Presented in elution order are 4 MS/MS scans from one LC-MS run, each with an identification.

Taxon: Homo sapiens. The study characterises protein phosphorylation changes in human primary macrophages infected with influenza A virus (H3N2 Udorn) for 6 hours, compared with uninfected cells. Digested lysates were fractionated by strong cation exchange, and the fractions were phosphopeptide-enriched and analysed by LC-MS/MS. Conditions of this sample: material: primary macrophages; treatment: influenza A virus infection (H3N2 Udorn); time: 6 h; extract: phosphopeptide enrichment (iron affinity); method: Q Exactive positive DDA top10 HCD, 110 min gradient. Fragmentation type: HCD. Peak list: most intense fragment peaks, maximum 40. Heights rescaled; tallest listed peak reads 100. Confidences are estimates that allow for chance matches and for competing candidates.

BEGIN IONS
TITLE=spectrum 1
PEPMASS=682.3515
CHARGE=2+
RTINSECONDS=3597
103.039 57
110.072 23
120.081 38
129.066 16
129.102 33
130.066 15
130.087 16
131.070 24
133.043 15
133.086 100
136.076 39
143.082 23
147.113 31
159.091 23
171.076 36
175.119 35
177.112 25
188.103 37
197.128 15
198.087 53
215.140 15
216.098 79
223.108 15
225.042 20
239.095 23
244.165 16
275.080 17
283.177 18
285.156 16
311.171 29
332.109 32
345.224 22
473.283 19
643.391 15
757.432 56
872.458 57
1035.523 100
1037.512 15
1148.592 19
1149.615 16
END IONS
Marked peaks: y1+ +R = 175.119, y3+ +GL = 345.224, y4+ +Q = 473.283, y6+ +AV = 643.391, y7+ +N = 757.432, y8+ +D = 872.458, y9+ +Y = 1035.523, b2+ +NT = 216.098, b2-H2O+ = 198.087, b3-H2O+ = 311.171, a2+ = 188.103, TI-H2O internal = 197.128, TI internal = 215.140, NAV internal = 285.156, imm(Y) = 136.076
First choice: NTIYDNAVQGLR 99%
Observed mass: 1362.688 Da

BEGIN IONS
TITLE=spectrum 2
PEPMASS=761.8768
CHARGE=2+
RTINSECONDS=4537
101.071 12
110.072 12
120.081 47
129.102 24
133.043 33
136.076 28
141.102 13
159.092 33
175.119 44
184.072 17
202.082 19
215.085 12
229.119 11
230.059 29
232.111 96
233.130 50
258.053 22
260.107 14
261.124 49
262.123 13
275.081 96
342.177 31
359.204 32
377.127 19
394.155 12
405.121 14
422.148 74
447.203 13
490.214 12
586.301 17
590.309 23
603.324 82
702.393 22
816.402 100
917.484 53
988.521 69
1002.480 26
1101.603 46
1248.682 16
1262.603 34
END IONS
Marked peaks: y1+ +R = 175.119, y3+ +PS = 359.204, y5+ +PF = 603.324, y6+ +V = 702.393, y8+ +SQ = 917.484, y9+ +A = 988.521, y10+ +L = 1101.603, y11+ +F = 1248.682, b2+ +C[+57.0215]N = 275.081, b3+ +F = 422.148, y3-NH3+ = 342.177, y5-NH3+ = 586.301, b2-NH3+ = 258.053, b3-NH3+ = 405.121, a1+ = 133.043, a3+ = 394.155, imm(Q) = 101.071, imm(F) = 120.081
First choice: C[+57.0215]NFLASQVPFPSR 99%
Observed mass: 1521.739 Da

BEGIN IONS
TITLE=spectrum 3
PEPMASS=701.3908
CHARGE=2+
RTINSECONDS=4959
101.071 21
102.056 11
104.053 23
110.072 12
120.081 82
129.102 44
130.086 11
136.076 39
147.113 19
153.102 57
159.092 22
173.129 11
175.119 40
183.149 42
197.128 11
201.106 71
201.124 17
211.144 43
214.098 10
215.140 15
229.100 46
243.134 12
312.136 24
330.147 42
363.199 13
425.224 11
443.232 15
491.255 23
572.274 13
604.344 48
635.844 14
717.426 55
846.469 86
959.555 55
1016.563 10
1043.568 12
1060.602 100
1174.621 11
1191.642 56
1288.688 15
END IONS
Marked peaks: y1+ +R = 175.119, y3+ +ST = 363.199, y4+ +Q = 491.255, y5+ +L = 604.344, y6+ +L = 717.426, y7+ +E = 846.469, y8+ +L = 959.555, y9+ +T = 1060.602, y10+ +M = 1191.642, y11+ +P = 1288.688, b2+ +IP = 211.144, b4+ +MT = 443.232, y9-NH3+ = 1043.568, y10-NH3+ = 1174.621, y11-H2O++ = 635.844, b4-H2O+ = 425.224, a2+ = 183.149, TL-H2O internal = 197.128, PM-CO internal = 201.106, TL internal = 215.140, PM internal = 229.100, LE internal = 243.134, PMT-H2O internal = 312.136, PMT internal = 330.147, PMTLE internal = 572.274, imm(Q) = 101.071, imm(E) = 102.056, imm(M) = 104.053
First choice: IPMTLELLQSTR 99%
Observed mass: 1400.767 Da

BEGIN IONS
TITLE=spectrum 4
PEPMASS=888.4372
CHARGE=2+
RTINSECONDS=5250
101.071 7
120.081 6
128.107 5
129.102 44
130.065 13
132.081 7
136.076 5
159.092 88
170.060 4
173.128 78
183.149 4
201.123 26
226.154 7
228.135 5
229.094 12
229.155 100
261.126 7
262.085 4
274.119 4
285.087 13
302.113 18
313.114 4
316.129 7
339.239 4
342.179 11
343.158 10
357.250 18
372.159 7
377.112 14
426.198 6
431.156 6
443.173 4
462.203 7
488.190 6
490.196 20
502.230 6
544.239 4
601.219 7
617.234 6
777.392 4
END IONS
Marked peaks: y2+ +PI = 229.155, y3+ +K = 357.250, b2+ +TV = 201.123, b4+ +WD = 502.230, y3-H2O+ = 339.239, a2+ = 173.128, KP internal = 226.154, LM[+15.9949] internal = 261.126, M[+15.9949]N internal = 262.085, WD-CO internal = 274.119, WD internal = 302.113, WE internal = 316.129, NDI internal = 343.158, M[+15.9949]ND internal = 377.112, DWE internal = 431.156, WDW internal = 488.190, LM[+15.9949]ND internal = 490.196, DWEL internal = 544.239, WDWE internal = 617.234, imm(W) = 159.092
First choice: TVWDWELM[+15.9949]NDIKPI 90%
Observed mass: 1774.860 Da